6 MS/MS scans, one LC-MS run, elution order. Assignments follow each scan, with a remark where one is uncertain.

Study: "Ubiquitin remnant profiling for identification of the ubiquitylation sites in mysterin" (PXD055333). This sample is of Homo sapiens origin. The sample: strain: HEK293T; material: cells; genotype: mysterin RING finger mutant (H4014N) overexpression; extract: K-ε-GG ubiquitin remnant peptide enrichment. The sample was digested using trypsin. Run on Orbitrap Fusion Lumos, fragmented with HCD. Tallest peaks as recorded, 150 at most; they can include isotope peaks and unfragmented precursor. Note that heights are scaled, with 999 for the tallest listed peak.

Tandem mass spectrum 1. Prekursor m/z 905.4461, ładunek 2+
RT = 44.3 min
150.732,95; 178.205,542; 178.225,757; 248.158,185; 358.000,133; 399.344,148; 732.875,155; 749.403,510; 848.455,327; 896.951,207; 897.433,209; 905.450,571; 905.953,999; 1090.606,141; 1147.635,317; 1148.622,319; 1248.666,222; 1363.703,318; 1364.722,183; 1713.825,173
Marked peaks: y2 248.158; y7 749.403; y8 848.455; y9 1090.606; y10 1147.635; y11 1248.666; y12 1363.703; y13++ 732.875
Proposed peptide: GSSNTDTGK[GG]VTGTLETK (prob. 90%)
Modified residues: a diglycine remnant of ubiquitin on K9; Intensity explained: 33%; Organism: Homo sapiens; Cleavage: one end was not made by the enzyme; Stretches of unproven order: G1-N4, T11-E15, T16-K17

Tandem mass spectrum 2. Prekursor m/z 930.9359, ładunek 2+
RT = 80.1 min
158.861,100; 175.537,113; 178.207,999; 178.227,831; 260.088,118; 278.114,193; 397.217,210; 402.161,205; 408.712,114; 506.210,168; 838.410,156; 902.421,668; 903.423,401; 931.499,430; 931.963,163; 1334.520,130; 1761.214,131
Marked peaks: y2 278.114; y4 506.210; y7 902.421; b3 260.088; b5 402.161; int(PGK[GG]) 397.217; y7 isotope 903.423
Proposed peptide: SGDAAIVDMVPGK[GG]PMC[Carbamidomethyl]V (prob. 90%)
Modified residues: a diglycine remnant of ubiquitin on K13 and carbamidomethylation on C16; Intensity explained: 38%; Cleavage: one end was not made by the enzyme; Stretches of unproven order: S1-D3, I6-V10, P11-K13, P14-M15, C16-V17

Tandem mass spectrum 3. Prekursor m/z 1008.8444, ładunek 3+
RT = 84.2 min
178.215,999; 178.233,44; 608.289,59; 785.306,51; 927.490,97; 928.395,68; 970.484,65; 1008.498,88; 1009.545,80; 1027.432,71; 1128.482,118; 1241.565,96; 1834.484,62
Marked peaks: y9 1027.432; y10 1128.482; y11 1241.565
Proposed peptide: VVQM[Oxidation]LGSLGGQINK[GG]NLLTVTSSDEMMK with an M+1 precursor (prob. 55%) or another sequence or form (prob. 45%)

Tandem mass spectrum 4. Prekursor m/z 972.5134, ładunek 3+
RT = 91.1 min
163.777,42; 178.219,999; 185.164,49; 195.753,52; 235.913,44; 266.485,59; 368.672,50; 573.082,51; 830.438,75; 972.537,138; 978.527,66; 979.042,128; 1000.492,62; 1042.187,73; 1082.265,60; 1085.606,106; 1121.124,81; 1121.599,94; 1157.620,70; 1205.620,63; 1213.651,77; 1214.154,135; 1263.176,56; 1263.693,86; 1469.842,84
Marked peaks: y12 1469.842; y17++ 978.527; y19++ 1085.606; y20++ 1121.124; y22++ 1213.651; y23++ 1263.176; b11-NH3 1000.492; y22++ isotope 1214.154
Proposed peptide: N[Deamidated]GAFVNAATLGAQETPLHLVALYSSK[GG]K (prob. 45%) or NGAFVN[Deamidated]AATLGAQETPLHLVALYSSK[GG]K (prob. 15%) or another sequence or form (prob. 40%)

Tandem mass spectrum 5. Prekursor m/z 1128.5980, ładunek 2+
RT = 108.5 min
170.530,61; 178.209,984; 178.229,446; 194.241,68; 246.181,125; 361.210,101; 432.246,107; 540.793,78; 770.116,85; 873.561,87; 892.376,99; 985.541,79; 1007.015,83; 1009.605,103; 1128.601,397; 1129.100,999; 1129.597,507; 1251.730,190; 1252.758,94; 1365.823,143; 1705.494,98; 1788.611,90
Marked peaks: y2 246.181; y3 361.210; y4 432.246; y9 1009.605; y10 1251.730; b8 892.376; parent++ 1128.601; parent++ isotope 1129.100; parent++ 2nd isotope 1129.597
Proposed peptide: TADNFN[Deamidated]DILK[GG]HLLTLADVK (prob. 50%) or TADN[Deamidated]FNDILK[GG]HLLTLADVK (prob. 40%)
Organism: Homo sapiens

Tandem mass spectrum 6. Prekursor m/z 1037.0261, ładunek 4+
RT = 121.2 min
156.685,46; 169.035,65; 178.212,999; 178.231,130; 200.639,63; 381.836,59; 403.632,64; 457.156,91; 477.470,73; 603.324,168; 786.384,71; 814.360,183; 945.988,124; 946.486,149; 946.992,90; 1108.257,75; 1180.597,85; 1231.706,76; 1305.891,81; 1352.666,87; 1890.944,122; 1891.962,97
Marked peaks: y5 603.324; y15 1890.944; y15++ 945.988; y22++ 1352.666; b10 1180.597; int(PEDD) 457.156; y15++ isotope 946.486; y15++ 2nd isotope 946.992; y15 isotope 1891.962
Proposed peptide: LFGFKEDPFVFIPEDDPLFPPIEK[GG]FYALDPSFPR with an M+1 precursor (prob. 60%) or another sequence or form (prob. 40%)